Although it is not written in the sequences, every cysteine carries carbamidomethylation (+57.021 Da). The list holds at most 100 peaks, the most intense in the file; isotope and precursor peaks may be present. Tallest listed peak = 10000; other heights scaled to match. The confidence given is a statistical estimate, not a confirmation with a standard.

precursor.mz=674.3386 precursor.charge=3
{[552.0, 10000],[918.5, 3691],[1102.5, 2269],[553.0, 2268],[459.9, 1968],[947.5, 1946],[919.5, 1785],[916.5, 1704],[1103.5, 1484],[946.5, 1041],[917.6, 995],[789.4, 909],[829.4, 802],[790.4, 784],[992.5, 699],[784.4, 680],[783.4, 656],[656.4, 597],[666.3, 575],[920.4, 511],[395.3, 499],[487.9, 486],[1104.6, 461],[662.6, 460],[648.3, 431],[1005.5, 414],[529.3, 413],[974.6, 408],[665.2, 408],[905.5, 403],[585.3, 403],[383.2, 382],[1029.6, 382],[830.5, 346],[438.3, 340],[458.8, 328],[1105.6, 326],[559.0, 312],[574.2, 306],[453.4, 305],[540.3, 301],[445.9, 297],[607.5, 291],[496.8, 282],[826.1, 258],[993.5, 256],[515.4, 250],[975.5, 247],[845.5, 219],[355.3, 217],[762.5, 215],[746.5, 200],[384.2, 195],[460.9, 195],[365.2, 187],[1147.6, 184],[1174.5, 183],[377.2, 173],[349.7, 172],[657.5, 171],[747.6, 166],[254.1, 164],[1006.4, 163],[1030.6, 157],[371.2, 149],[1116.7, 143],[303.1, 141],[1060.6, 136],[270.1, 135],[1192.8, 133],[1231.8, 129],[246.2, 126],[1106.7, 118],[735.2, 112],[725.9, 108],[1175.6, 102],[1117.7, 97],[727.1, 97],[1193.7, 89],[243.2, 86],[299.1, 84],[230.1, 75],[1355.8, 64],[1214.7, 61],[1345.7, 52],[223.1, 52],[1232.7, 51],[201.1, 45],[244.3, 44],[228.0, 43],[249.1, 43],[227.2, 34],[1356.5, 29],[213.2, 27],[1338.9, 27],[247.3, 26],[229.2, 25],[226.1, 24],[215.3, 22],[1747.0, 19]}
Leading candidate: RVDGTFNDSLSYLDYKK
Confidence: 99%
Calculated monoisotopic mass: 2019.9902 Da
Mass error: +1.9 ppm
Intensity explained: 21%
Bond coverage: 8 of 16
Organism: Staphylococcus aureus
Order taken from the database: R1-D3, G4-T5, F6-D8, L13-D14, Y15-K17
Identified fragments: y3 438.3, b8^2+ 453.4, y7^2+ 458.8, b9-H2O^2+ 487.9, b9^2+ 496.8, y8^2+ 515.4, b5 529.3, y9^2+ 559.0, y10-H2O^2+ 607.5, y5 666.3, b14-H2O^2+ 783.4, y14^2+ 826.1, y6 829.4, y6 13C 830.5, b8 905.5, y7 916.5, y7 13C 917.6, b9-H2O 974.6, b9 992.5, b9 13C 993.5, y8 1029.6, y8 13C 1030.6

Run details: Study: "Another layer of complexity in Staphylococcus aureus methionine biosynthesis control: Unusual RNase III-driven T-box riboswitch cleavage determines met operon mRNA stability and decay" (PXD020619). This one is from Staphylococcus aureus subsp. aureus str. Newman. Conditions of this sample: strain: Newman; material: cells; medium: chemically defined medium without methionine; treatment: methionine addition after methionine deprivation; dose: 10 mM methionine. Cleaved with trypsin. Fragments were measured at unit resolution, so match them within 0.5 m/z.